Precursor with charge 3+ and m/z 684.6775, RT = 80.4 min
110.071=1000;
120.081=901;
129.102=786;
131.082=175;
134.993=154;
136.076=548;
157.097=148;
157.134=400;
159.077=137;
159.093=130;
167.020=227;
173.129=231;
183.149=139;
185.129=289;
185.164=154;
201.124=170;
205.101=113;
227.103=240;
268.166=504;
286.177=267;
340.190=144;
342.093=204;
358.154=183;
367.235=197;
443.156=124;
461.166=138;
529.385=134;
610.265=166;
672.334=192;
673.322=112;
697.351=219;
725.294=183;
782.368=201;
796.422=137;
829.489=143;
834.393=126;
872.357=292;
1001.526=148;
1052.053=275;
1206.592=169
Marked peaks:
mz,ion
610.265,y5
725.294,y6 +D
872.357,y7 +F
834.393,y14++
185.129,b2 +AL
286.177,b3 +T
268.166,b3-H2O
367.235,b4-H2O
157.134,a2
697.351,int(PELTQQ)
120.081,Imm-F
Candidates:
#1 ALTVPELTQQVFDAKNM(+15.99)M - 0.75
#2 ALTVPELTQQVFDAKNMM(+15.99) - 0.15
The doubt is over which residue is modified.
Precursor neutral mass: 2051.011 Da

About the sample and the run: Organisms in this study: Escherichia coli and Homo sapiens. Sample details: strain: A549; material: cells. The samples were not digested with a protease. The mass spectrometer used was Orbitrap Exploris 480, with HCD as the fragmentation method.